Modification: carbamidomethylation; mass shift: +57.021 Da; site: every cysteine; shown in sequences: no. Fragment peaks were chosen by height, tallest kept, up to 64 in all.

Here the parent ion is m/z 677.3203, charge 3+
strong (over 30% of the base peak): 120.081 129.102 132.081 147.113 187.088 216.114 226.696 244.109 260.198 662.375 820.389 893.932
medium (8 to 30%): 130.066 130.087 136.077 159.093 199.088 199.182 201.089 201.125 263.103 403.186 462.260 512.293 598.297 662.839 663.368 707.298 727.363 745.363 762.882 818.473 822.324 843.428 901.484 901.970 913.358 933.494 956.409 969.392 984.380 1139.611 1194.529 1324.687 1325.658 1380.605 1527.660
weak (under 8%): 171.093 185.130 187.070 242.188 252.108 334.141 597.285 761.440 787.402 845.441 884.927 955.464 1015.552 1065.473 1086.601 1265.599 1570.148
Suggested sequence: GWFDAEGQALDGVSISDLK + a sodium ion in place of a proton (+21.982 Da) (site open)
Match probability: 90%
Taxon: Homo sapiens
Fragment assignments: 216.11 is a2, 244.11 is b2, 260.20 is y2, 120.08 is Imm-F, 893.93 is y17^2+, 662.38 is y6, 820.39 is y16^2+, 147.11 is y1, 129.10 is y1-18, 762.88 is y15^2+, 462.26 is y4, 818.47 is y8, 130.09 is y1-17, 263.10 is int. FD, 727.36 is y14^2+, 159.09 is Imm-W, 1324.69 is y13, 201.13 is int. SI, 403.19 is int. SISD, 1139.61 is y11, 662.84 is y13^2+, 201.09 is int. AE, 884.93 is y17-18^2+, 242.19 is y2-18, 761.44 is y7, 955.46 is y9, 334.14 is int. FDA, 185.13 is int. AL

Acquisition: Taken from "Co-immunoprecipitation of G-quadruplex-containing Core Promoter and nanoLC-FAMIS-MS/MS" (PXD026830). Taxon: Homo sapiens. The study asks how G-quadruplex structures in core promoter DNA influence transcription by identifying nuclear proteins that bind a biotin-labeled G4-forming core promoter DNA. Pull-downs with HEK293T nuclear extract were done with or without the G4-stabilizing ligand TMPyP4 (20 µM). Sample details: strain: HEK293T; material: nuclear extract; extract: pull-down with biotinylated G4-containing core promoter DNA; treatment: vehicle (DMSO). Digest: trypsin. Fragmentation by HCD; spectra measured on Orbitrap Exploris 480.